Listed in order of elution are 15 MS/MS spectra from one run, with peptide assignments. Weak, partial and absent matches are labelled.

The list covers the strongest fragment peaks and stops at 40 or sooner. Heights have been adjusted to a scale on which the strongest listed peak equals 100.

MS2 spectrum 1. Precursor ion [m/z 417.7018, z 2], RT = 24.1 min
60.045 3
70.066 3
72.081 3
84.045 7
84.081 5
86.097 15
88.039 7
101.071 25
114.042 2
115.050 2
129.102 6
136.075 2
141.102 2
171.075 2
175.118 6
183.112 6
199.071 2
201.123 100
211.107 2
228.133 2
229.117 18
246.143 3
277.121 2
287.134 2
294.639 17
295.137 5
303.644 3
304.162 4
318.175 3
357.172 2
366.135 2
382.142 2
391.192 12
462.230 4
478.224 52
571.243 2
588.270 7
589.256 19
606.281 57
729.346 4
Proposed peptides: none found
Measured neutral mass: 833.389 Da

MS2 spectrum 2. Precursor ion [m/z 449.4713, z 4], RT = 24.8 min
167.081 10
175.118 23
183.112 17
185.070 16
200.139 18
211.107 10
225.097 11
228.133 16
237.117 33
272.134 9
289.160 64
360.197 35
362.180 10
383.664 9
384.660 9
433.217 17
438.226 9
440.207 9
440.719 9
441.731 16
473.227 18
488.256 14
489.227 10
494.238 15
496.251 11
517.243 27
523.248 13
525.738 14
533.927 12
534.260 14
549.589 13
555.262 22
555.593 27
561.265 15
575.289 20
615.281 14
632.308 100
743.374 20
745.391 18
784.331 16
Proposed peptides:
1. LNSH(+15.99)M(+15.99)NALHLGSQANR (0.40)
2. LNSHM(+15.99)NALH(+15.99)LGSQANR (0.25)
3. other (0.35)
The doubt is over which residue is modified.
Measured neutral mass: 1793.856 Da
Peak assignments for the leading candidate: y1 (175.12); y2 (289.16); y3 (360.20); y4 (488.26); y5 (575.29); y6 (632.31); y7 (745.39); y8^2 (441.73); y13^3 (494.24); y14^3 (523.25); y15^3 (561.27); b2 (228.13); b9^2 (525.74); y2-NH3 (272.13); y6-NH3 (615.28); y8-NH3^2 (433.22); b2-NH3 (211.11); a2 (200.14)

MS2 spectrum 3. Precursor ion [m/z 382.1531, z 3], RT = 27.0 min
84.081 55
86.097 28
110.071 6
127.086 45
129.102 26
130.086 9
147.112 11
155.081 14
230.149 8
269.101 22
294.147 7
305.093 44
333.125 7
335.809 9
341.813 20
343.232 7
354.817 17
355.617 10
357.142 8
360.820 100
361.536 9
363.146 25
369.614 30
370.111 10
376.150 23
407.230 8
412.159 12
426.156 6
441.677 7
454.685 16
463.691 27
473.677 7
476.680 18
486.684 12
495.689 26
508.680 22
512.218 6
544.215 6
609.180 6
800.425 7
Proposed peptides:
1. GPTEADELM(+15.99)K plus a calcium ion in place of two protons (+37.947 Da), site not determined (0.90)
Measured neutral mass: 1143.437 Da
Peak assignments: y1 (147.11); y2 (294.15); y3 (407.23); y8^2 (495.69); y9^2 (544.22); y9^3 (363.15); b2 (155.08); b6 (609.18); y1-H2O (129.10); y1-NH3 (130.09); y2-CH4SO (230.15); y3-CH4SO (343.23); y8-CH4SO^2 (463.69); y8-H2O^2 (486.68); y9-CH4SO^2 (512.22); a2 (127.09); precursor-CH4SO^3 (360.82); precursor-H2O^3 (376.15); immonium K-NH3 (84.08); immonium L/I (86.10)

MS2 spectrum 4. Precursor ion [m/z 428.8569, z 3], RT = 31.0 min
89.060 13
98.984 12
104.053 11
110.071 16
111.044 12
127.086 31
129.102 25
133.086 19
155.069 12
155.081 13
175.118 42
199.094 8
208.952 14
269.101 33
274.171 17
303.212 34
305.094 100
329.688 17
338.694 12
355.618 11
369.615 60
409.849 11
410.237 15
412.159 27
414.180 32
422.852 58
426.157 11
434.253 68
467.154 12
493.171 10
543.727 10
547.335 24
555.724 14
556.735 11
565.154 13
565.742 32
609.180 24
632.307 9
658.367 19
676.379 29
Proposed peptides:
1. GPTEADELMKR with a calcium ion in place of two protons (+37.947 Da); the site is not settled (0.90)
Measured neutral mass: 1283.549 Da
Peak assignments: y1 (175.12); y2 (303.21); y3 (434.25); y4 (547.34); y4^2 (274.17); y5 (676.38); y5^2 (338.69); y9^2 (565.74); y10^3 (409.85); b2 (155.08); b6 (609.18); b10^2 (555.72); y5-H2O (658.37); y5-H2O^2 (329.69); y9-H2O^2 (556.74); a2 (127.09); precursor-H2O^3 (422.85); immonium M (104.05)

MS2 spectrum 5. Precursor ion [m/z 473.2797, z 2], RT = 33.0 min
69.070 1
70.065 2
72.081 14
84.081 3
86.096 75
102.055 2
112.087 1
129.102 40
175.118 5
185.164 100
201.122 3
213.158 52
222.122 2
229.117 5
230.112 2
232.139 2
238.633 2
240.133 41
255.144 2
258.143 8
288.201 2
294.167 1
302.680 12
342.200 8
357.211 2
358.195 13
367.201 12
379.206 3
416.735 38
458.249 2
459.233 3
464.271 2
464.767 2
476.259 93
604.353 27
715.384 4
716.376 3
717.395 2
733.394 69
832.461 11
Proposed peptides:
1. IVEKPFGR (0.99)
Mods: none
Theoretical neutral mass: 944.5444 Da
Mass error: +0.5 ppm
Measured neutral mass: 944.545 Da
Peak assignments: y1 (175.12); y2 (232.14); y3 (379.21); y4 (476.26); y4^2 (238.63); y5 (604.35); y5^2 (302.68); y6 (733.39); y6^2 (367.20); y7 (832.46); y7^2 (416.74); b2 (213.16); b3 (342.20); y4-H2O (458.25); y4-NH3 (459.23); y5-NH3^2 (294.17); y6-H2O (715.38); y6-H2O^2 (358.20); a2 (185.16); precursor-H2O^2 (464.27); precursor-NH3^2 (464.77); int. VE-CO (201.12); int. VE (229.12); int. EK-H2O (240.13); int. EK (258.14); int. VEK (357.21); immonium P (70.07); immonium V (72.08); immonium K-NH3 (84.08); immonium L/I (86.10); immonium E (102.06); immonium R-NH3 (112.09)

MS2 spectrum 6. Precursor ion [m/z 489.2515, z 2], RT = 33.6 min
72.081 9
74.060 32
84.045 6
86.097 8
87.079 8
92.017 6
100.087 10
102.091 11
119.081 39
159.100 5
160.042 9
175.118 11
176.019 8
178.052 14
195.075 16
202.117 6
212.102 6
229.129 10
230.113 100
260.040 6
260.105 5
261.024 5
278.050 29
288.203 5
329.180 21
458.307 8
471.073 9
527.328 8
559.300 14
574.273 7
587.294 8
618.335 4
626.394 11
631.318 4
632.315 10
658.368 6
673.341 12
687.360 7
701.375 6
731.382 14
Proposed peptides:
1. QMGSDGILR selected as M+1 (0.60)
2. other (0.40)
Measured neutral mass: 976.488 Da (M+1 peak)
Peak assignments: y1 (175.12); y2 (288.20); y4 (458.31); b2 (260.11); immonium Q-NH3 (84.05); immonium L/I (86.10)

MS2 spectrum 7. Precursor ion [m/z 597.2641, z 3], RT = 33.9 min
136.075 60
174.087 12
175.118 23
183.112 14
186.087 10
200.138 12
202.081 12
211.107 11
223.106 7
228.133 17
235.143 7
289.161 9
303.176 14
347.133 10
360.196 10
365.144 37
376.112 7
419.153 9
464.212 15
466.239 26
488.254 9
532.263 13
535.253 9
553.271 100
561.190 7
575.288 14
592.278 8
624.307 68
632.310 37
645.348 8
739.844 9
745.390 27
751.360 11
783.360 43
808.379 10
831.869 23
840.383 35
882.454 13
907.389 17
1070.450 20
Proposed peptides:
1. NSYVAGQYD(-18.01)DAASYQR (0.45)
2. NSYVAGQYDD(-18.01)AASYQR (0.45)
The doubt is over which residue is modified.
Measured neutral mass: 1788.770 Da
Peak assignments for the leading candidate: y1 (175.12); y2 (303.18); y3 (466.24); y4 (553.27); y5 (624.31); y8 (907.39); y9 (1070.45); b2 (202.08); b3 (365.14); b4 (464.21); b5 (535.25); b3-H2O (347.13); a2 (174.09); int. GQ (186.09); int. VAG (228.13); int. YD(-18.01)D (376.11); immonium Y (136.08)

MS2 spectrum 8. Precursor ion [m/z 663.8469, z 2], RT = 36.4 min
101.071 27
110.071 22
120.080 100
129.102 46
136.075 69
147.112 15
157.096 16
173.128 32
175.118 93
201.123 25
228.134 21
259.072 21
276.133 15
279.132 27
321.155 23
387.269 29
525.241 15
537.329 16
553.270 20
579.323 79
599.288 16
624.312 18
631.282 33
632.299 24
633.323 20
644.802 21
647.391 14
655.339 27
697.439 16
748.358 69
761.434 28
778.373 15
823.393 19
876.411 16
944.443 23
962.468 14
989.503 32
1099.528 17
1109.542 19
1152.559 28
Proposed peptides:
1. SLFREDQIYR (0.99)
Mods: none
Theoretical neutral mass: 1325.6728 Da
Mass error: +4.9 ppm
Measured neutral mass: 1325.679 Da
Peak assignments: y1 (175.12); y4 (579.32); y6 (823.39); b2 (201.12); b6 (748.36); b7 (876.41); b8 (989.50); b9 (1152.56); y2-NH3 (321.16); y7-NH3 (962.47); y8-NH3 (1109.54); a2 (173.13); immonium Q (101.07); immonium F (120.08); immonium Y (136.08)

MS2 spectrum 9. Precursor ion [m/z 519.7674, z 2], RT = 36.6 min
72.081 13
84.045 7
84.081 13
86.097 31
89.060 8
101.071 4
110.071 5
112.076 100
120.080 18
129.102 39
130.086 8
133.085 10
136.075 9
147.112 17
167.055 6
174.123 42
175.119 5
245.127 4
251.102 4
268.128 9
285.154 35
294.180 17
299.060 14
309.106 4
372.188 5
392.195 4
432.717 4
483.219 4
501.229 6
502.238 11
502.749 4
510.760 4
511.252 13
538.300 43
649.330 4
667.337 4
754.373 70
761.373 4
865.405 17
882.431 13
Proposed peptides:
1. K(+27.99)QSEPFFK (0.80)
2. (+27.99)-KQSEPFFK (0.05)
The doubt is over which residue is modified.
Measured neutral mass: 1037.520 Da
Peak assignments for the leading candidate: y1 (147.11); y2 (294.18); y4 (538.30); y5 (667.34); y6 (754.37); y7 (882.43); b2 (285.15); b3 (372.19); b4 (501.23); y1-NH3 (130.09); y5-H2O (649.33); y7-NH3 (865.41); y7-H2O^2 (432.72); b2-NH3 (268.13); b4-H2O (483.22); a1 (129.10); precursor-H2O^2 (510.76); precursor-NH3^2 (511.25); int. PF (245.13); int. PFF (392.20); immonium E-H2O (84.05); immonium K-NH3 (84.08); immonium Q (101.07); immonium F (120.08)

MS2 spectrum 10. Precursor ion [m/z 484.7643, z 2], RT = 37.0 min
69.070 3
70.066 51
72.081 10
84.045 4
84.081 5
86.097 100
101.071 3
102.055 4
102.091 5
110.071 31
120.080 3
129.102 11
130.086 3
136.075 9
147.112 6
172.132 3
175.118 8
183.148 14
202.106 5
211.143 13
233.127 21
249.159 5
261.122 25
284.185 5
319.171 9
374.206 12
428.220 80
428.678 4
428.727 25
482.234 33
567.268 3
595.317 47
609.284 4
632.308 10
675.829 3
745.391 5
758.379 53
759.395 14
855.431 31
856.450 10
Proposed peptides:
1. IPYIYGSR (0.99)
Mods: none
Theoretical neutral mass: 967.5127 Da
Mass error: +1.4 ppm
Measured neutral mass: 967.514 Da
Peak assignments: y1 (175.12); y3 (319.17); y4 (482.23); y5 (595.32); y6 (758.38); y7 (855.43); y7^2 (428.22); b2 (211.14); b3 (374.21); a2 (183.15); int. PY-CO (233.13); int. PY (261.12); immonium P (70.07); immonium L/I (86.10); immonium Y (136.08)

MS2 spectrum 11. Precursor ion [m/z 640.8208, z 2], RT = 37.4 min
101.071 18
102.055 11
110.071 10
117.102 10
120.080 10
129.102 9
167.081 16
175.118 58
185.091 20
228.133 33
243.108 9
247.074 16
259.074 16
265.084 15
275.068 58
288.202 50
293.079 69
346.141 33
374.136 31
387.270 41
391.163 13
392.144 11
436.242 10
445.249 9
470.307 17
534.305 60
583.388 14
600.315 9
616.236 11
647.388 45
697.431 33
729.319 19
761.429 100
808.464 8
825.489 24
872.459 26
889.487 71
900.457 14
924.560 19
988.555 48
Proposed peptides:
1. EM(+31.99)VQNLM(+15.99)VLR (0.90)
Mods: dioxidation on M2 and oxidation on M7
Theoretical neutral mass: 1279.6264 Da
Mass error: +0.5 ppm
Measured neutral mass: 1279.627 Da
Peak assignments: y1 (175.12); y2 (288.20); y3 (387.27); y4 (534.31); y5 (647.39); y6 (761.43); y7 (889.49); y7^2 (445.25); y8 (988.56); b2 (293.08); b3 (392.14); y4-CH4SO (470.31); y5-CH4SO (583.39); y6-CH4SO (697.43); y7-CH4SO (825.49); y7-NH3 (872.46); y8-CH4SO (924.56); b2-H2O (275.07); b3-H2O (374.14); b5-H2O (616.24); b6-H2O (729.32); a1 (102.06); a2 (265.08); int. VQ (228.13); int. QN (243.11); int. M(+31.99)VQ (391.16); immonium Q (101.07)

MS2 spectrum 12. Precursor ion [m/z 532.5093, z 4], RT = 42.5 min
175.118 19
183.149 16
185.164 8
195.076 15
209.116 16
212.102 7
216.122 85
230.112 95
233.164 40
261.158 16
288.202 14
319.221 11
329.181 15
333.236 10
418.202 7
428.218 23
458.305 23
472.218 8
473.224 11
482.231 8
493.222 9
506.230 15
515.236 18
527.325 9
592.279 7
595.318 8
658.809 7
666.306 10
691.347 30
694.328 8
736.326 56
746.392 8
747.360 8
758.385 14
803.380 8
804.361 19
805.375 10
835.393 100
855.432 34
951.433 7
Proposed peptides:
1. LQFHDVAGDIFHQQC(+57.02)K(+27.99)R (0.35)
2. other (0.65)
Measured neutral mass: 2126.008 Da
Peak assignments: y1 (175.12); y5 (747.36); y10^2 (658.81); y11^2 (694.33)

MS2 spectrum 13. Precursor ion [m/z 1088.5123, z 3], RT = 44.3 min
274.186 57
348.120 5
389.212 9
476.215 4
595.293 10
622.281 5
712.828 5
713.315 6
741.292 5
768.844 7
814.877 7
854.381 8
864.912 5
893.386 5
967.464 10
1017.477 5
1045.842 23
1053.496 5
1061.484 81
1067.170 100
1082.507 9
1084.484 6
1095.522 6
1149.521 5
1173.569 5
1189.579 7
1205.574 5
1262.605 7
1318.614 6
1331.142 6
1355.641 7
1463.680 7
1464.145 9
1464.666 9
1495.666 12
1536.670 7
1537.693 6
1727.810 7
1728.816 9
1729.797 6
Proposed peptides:
1. DVM(+31.99)QNHLLQMLC(+57.02)LVAM(+15.99)EKPASTNSDDVR (0.20)
2. DVMQNHLLQM(+31.99)LC(+57.02)LVAM(+15.99)EKPASTNSDDVR (0.15)
3. other (0.65)
The doubt is over which residue is modified.
Measured neutral mass: 3262.515 Da
Peak assignments for the leading candidate: y2 (274.19); y3 (389.21); y8 (893.39); y10 (1061.48); y11 (1189.58); y11^2 (595.29); y12 (1318.61); y14 (1536.67); y14^2 (768.84); b11 (1355.64); b13^2 (814.88); b14 (1727.81); b26^2 (1495.67); precursor-CH4SO^3 (1067.17); precursor-H2O^3 (1082.51); int. AM(+15.99)E (348.12); int. AM(+15.99)EK (476.22); b14+i (1728.82)

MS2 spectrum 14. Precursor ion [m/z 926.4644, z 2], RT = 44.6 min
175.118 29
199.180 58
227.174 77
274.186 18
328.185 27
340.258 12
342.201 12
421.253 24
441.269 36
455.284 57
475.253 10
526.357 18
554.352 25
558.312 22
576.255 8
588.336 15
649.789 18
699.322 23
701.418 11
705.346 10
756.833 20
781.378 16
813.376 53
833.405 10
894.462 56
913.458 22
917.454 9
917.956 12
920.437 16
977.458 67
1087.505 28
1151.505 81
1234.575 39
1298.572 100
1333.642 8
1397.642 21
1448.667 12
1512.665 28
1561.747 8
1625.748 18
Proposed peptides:
1. LILDVFC(+71.04)GSQM(+15.99)HFVR (0.90)
Mods: propionamide on C7 and oxidation on M11
Theoretical neutral mass: 1850.9171 Da
Mass error: -1.6 ppm
Measured neutral mass: 1850.914 Da
Peak assignments: y1 (175.12); y2 (274.19); y3 (421.25); y4 (558.31); y5 (705.35); y6 (833.41); y7 (920.44); y8 (977.46); y9 (1151.51); y9^2 (576.26); y10 (1298.57); y10^2 (649.79); y11 (1397.64); y11^2 (699.32); y12 (1512.67); y12^2 (756.83); y13 (1625.75); y13^2 (813.38); b2 (227.17); b3 (340.26); b4 (455.28); b5 (554.35); b6 (701.42); y8-CH4SO (913.46); y9-CH4SO (1087.51); y10-CH4SO (1234.58); y11-CH4SO (1333.64); y12-CH4SO (1448.67); y13-CH4SO (1561.75); y13-CH4SO^2 (781.38); a2 (199.18); a5 (526.36); precursor-CH4SO^2 (894.46); precursor-H2O^2 (917.45); precursor-NH3^2 (917.96); int. LDV (328.19); int. ILD (342.20); int. ILDV (441.27); int. LDVF (475.25)

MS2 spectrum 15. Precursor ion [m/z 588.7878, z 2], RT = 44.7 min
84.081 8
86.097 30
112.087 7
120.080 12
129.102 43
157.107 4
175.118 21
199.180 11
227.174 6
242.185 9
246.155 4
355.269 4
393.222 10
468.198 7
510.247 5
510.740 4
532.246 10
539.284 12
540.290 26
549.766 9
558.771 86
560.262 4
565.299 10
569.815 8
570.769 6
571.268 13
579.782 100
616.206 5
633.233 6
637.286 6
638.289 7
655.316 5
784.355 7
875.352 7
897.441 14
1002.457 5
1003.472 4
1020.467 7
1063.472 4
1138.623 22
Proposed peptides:
1. LKLEDFFAR with a calcium ion in place of two protons (+37.947 Da); the site is not settled (0.90)
Measured neutral mass: 1175.561 Da
Peak assignments: y1 (175.12); y2 (246.16); y3 (393.22); y4 (540.29); y5 (655.32); y7^2 (468.20); y8^2 (532.25); b2 (242.19); b3 (355.27); b5 (637.29); b6 (784.36); b8 (1002.46); y1-H2O (157.11); y5-NH3 (638.29); precursor-H2O^2 (579.78); immonium K-NH3 (84.08); immonium L/I (86.10); immonium R-NH3 (112.09); immonium F (120.08)

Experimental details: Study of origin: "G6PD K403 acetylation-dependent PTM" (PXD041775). Source species: Homo sapiens. Anti-Flag immunoprecipitation of G6PD, SDS-PAGE band excision, DTT/iodoacetamide, in-gel trypsin digestion, C18 desalting; nano reversed-phase LC (Reprosil, 60 min gradient), Q Exactive Plus positive mode, top-10 HCD. Recorded for this sample: strain: HEK293T; material: immunoprecipitated Flag-tagged G6PD (gel band); extract: anti-Flag immunoprecipitation, in-gel tryptic digest. Digestion was done with trypsin. The method of fragmentation was HCD.